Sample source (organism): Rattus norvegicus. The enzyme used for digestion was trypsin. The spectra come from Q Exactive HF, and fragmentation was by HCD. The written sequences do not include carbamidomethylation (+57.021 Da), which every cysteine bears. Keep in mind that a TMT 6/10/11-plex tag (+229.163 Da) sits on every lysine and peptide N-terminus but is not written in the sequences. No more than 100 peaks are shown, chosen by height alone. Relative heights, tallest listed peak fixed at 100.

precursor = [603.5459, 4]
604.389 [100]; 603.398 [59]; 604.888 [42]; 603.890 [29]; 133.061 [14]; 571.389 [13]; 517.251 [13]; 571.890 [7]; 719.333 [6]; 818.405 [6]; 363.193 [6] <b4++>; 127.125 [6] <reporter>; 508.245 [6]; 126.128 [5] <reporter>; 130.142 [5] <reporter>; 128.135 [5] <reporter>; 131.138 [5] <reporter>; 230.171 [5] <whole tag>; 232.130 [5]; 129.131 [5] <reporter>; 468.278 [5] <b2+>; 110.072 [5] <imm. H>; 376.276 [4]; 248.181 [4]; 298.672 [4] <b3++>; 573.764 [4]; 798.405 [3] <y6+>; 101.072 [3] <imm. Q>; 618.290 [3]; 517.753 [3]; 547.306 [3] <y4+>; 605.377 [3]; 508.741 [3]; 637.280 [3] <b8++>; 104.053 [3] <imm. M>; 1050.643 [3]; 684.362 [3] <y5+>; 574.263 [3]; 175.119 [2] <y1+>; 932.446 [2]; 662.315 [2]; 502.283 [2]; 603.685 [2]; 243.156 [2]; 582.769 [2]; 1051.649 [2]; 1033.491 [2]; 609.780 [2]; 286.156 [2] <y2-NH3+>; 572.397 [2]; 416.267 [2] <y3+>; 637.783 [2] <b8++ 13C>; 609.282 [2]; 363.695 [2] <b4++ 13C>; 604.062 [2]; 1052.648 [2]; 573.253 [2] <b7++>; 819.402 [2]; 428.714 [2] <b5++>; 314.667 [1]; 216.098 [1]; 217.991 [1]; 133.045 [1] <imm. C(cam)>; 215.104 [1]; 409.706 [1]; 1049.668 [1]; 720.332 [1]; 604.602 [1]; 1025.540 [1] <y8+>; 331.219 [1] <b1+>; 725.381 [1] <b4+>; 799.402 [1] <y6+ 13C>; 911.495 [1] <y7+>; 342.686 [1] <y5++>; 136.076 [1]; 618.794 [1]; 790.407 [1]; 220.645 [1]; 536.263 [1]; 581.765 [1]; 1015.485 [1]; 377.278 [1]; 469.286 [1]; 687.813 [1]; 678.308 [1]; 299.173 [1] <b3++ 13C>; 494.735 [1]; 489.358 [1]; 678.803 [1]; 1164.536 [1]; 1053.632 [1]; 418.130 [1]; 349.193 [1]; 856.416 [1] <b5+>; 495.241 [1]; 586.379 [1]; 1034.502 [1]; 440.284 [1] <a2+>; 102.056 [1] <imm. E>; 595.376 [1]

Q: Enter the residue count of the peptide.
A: A total of 17 residues.

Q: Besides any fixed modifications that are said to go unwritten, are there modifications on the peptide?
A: The answer is no.

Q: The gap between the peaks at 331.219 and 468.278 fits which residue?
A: gap=137.059; residue=histidine (H); residue mass=137.059

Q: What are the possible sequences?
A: THQEMCEQLNINHMIQR
Confidence: 0.99
Apparently also in the isolation window: GSGACGVNTMASSAVVN (3+, m/z 604.29): 133.061 y1+, 232.130 y2+, 502.283 b4+, 662.315 b5+, 719.333 b6+, 818.405 b7+, 932.446 b8+, 1033.491 b9+, 1164.536 b10+